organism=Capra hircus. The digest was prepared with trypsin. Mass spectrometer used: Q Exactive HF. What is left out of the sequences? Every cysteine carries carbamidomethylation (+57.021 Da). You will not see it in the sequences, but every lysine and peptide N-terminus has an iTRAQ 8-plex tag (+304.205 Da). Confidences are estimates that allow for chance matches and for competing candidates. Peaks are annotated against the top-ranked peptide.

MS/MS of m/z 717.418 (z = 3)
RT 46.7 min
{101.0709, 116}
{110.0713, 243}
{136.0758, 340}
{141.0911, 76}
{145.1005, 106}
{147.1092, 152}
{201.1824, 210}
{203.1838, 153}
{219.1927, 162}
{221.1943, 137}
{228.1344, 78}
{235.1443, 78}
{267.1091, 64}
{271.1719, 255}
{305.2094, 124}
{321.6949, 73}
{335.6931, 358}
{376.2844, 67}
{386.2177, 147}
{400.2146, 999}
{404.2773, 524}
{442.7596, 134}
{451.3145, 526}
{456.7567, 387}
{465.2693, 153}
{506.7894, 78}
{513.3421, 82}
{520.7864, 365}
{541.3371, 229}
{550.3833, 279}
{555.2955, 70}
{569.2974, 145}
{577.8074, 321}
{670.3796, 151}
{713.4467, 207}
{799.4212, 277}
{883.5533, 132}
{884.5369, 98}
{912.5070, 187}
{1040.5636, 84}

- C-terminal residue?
  K, that is, lysine.

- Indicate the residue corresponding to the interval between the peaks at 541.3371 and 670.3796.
  The spacing comes out at 129.0425. That corresponds to glutamate (E), residue mass 129.0426.

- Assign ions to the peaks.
    101.0709 immonium Q
  110.0713 immonium H
  136.0758 immonium Y
  228.1344 int. NL
  267.1091 int. HE
  271.1719 b2++
  305.2094 whole tag
  335.6931 b3++
  376.2844 a1
  400.2146 b4++
  404.2773 b1
  451.3145 y1
  456.7567 b5++
  513.3421 a2
  520.7864 b6++
  541.3371 b2
  550.3833 y2
  569.2974 b7-NH3++
  577.8074 b7++
  670.3796 b3
  713.4467 y3
  799.4212 b4
  883.5533 y5
  912.5070 b5
  1040.5636 b6

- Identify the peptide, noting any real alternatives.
  #1 VHEELQNLGLYVK, 99%

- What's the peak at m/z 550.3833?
  The signal at m/z 550.3833 corresponds to y2, namely the last 2 residues (VK), charge 1+.

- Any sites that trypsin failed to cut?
  It has none.

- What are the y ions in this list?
  y1, y2, y3 and y5.